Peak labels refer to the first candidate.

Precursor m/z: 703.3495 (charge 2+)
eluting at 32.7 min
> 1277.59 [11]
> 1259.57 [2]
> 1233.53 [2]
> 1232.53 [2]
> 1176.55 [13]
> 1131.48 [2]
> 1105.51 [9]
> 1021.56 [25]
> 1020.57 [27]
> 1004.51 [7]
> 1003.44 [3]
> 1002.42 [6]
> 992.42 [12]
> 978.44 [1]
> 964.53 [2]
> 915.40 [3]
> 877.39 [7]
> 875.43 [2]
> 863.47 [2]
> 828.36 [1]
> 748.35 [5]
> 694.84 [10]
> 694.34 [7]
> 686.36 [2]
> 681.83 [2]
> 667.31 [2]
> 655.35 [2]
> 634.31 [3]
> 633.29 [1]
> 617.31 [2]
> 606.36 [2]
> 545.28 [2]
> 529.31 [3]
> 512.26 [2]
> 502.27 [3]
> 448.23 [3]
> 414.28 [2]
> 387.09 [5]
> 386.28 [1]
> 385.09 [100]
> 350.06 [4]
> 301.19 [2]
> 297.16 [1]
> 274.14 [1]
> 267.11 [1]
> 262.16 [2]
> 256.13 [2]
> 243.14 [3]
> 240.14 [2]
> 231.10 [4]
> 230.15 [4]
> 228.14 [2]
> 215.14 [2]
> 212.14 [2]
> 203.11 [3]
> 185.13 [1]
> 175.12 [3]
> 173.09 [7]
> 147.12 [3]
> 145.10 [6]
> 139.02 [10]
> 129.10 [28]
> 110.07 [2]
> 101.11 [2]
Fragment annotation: [(175.12, "y1"), (262.16, "y2"), (448.23, "y3"), (634.31, "y5"), (748.35, "y6"), (877.39, "y7"), (992.42, "y8"), (1105.51, "y9"), (1176.55, "y10"), (1277.59, "y11"), (230.15, "b2"), (301.19, "b3"), (414.28, "b4"), (529.31, "b5"), (1259.57, "y11-H2O"), (212.14, "b2-H2O"), (101.11, "a1"), (386.28, "a4"), (694.34, "p-H2O++"), (694.84, "p-NH3++")]
Proposed sequence: KTALDENGEWSR, confident
Modified residues: none
Elemental formula: C59H92N18O22
Theoretical neutral mass: 1404.6634 Da
Mass error: +15.0 ppm
Matched intensity: 25%
Bond coverage: 10 of 11
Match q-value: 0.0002
Protein: Glycine--tRNA ligase beta subunit (glyS, A0A1D2LCX4)
Location: 77-88
Taxon: Brochothrix thermosphacta
Observed mass: 1404.684 Da

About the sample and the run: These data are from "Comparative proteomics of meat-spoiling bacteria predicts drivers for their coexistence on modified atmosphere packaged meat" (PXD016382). Experimental condition: material: bacterial cells; medium: meat simulation medium; time: exponential growth phase. Digestion protease: trypsin. The measurements used Q Exactive HF-X as the mass spectrometer and HCD for fragmentation.